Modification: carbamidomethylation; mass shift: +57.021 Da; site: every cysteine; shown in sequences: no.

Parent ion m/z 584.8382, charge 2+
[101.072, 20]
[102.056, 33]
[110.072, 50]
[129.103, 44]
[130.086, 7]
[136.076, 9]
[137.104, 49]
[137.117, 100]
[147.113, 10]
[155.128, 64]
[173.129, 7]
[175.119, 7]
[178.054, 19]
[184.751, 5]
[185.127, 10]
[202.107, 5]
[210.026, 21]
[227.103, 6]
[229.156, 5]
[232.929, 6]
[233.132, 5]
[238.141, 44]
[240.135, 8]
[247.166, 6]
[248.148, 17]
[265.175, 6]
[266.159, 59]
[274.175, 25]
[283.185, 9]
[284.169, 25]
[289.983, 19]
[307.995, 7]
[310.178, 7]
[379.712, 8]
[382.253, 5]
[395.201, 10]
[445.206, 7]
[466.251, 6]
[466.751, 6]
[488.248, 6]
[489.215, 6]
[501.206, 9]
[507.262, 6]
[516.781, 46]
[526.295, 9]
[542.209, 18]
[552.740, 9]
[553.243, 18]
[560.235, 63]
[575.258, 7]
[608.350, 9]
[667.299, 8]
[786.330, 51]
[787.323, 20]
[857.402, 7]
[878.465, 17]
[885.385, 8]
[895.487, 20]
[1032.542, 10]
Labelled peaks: 101.072 = imm. Q | 102.056 = imm. E | 110.072 = imm. H | 137.117 = y1-H2O | 155.128 = y1 | 266.159 = y2-H2O | 274.175 = b2 | 284.169 = y2 | 395.201 = y3-H2O | 516.781 = y8(2+) | 526.295 = y4 | 878.465 = y7-NH3 | 895.487 = y7 | 1032.542 = y8
Best match: K[Label:13C(6)15N(2)]HQQLLEEK[Label:13C(6)15N(2)]
Probability correct: 0.99
Modifications: a heavy SILAC label on K1 and a heavy SILAC label on K9
Elemental formula: C38[13C]12H85N11[15N]4O16
Calculated monoisotopic mass: 1167.6583 Da
Mass error: +3.1 ppm
Neutral mass: 1167.662 Da
Order not shown by the fragments: Q3-L5, L6-E7

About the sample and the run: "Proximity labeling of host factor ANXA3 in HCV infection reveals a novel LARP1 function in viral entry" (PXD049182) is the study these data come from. Conditions of this sample: organism: Homo sapiens; hepatitis C virus; strain: Huh7.5; material: cell lysate streptavidin pull-down; extract: biotinylated proteins, streptavidin enrichment, in-gel trypsin digest. The protease here was trypsin. Peptides were fragmented with HCD and the spectra were recorded on Q Exactive.